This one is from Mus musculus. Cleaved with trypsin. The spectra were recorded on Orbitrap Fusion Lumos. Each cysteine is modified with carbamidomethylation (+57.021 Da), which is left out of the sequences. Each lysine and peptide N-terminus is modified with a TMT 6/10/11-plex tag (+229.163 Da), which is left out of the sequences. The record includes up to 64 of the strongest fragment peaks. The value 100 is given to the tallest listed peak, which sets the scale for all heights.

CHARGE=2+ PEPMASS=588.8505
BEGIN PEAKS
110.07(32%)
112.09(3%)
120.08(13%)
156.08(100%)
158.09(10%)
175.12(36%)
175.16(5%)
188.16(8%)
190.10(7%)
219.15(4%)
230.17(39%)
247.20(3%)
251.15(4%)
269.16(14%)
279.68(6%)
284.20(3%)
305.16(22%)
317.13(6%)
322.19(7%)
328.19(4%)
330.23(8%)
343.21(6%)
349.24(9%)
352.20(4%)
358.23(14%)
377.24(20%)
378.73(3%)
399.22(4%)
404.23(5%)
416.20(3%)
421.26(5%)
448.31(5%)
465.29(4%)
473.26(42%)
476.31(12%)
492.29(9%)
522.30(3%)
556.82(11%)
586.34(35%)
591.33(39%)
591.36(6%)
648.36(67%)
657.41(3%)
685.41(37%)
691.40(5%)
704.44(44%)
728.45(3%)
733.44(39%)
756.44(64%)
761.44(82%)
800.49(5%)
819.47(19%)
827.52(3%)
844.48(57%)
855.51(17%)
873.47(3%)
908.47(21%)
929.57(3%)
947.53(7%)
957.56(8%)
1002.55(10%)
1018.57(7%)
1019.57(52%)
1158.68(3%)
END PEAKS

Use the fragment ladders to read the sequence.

For precursor m/z 588.8505 and charge 2+: neutral mass 1175.686 Da.

The y ions, taken from the C-terminus, build up from water plus a proton (19.018):
y1 175.12: +156.10 = R
y2 322.19: +147.07 = F
y3 421.26: +99.07 = V
y4 492.29: +71.03 = A
y5 591.36: +99.07 = V
y6 704.44: +113.08 = L/I
y7 819.47: +115.03 = D
MH+ minus the last y ion: 357.22 = Q with the terminal +229.16

b series | from N-terminus | start H+ (1.007):
b1 358.23: +357.22 = Q with the terminal +229.16
b2 473.26: +115.03 = D
b3 586.34: +113.08 = L/I
b4 685.41: +99.07 = V
b5 756.44: +71.03 = A
b6 855.51: +99.07 = V
Remainder from the last b ion to MH+ minus water: 303.17 = a gap, perhaps F + R

The matched peptide is QDIVAVFR, calculated mass 1175.687 Da. These steps cannot tell L from I.

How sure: 99%
Peak labels:
112.09,imm. R-NH3
120.08,imm. F
158.09,y1-NH3
175.12,y1
230.17,intact tag
284.20,IVA internal
305.16,y2-NH3
322.19,y2
328.19,DIV internal
330.23,a1
358.23,b1
399.22,DIVA internal
404.23,y3-NH3
421.26,y3
473.26,b2
492.29,y4
586.34,b3
591.36,y5
657.41,a4
685.41,b4
704.44,y6
728.45,a5
756.44,b5
819.47,y7
827.52,a6
855.51,b6